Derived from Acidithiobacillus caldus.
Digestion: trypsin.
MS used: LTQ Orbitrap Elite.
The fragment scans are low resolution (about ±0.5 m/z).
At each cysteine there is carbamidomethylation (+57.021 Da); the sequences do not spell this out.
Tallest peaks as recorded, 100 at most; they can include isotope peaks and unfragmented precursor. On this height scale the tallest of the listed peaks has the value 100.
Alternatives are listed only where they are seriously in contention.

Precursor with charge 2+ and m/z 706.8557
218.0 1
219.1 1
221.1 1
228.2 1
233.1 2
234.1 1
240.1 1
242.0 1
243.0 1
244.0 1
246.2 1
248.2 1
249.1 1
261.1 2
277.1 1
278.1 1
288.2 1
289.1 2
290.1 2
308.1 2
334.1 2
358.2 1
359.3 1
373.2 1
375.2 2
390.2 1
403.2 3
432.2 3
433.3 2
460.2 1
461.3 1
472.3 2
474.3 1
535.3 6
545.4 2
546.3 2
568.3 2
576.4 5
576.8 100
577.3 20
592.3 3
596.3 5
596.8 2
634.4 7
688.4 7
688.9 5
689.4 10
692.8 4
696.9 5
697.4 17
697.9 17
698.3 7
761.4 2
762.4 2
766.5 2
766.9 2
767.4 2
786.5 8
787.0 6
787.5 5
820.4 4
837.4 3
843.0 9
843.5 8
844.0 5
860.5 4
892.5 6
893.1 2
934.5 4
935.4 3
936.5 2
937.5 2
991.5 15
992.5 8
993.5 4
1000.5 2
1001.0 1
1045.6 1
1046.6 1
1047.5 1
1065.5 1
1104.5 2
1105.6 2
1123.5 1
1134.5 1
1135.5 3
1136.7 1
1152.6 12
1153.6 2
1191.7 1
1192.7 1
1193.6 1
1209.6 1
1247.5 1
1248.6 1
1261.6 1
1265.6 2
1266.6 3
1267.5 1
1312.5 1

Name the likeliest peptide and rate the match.
- LFPYANMPQFGK, probability 99%

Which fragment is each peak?
y(5) 576.4, y(8) 892.5, y(10) 1152.6, y(10)++ 576.8, b(5) 592.3, b(7) 837.4, b(8) 934.5, b(11) 1266.6, y(10)-NH3 1135.5, b(6)-H2O 688.4, b(6)-NH3 689.4, b(7)-NH3 820.4, precursor-H2O++ 697.9, b(8) iso1 935.4, y(10)-NH3 iso1 1136.7, y(10) iso1 1153.6, b(11) iso1 1267.5

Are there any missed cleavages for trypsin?
No missed sites.

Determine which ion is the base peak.
The ion observed at m/z 576.8 is y(10)++. It represents the last 10 residues (PYANMPQFGK), charge 2+.

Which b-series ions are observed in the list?
b5, b7, b8 and b11.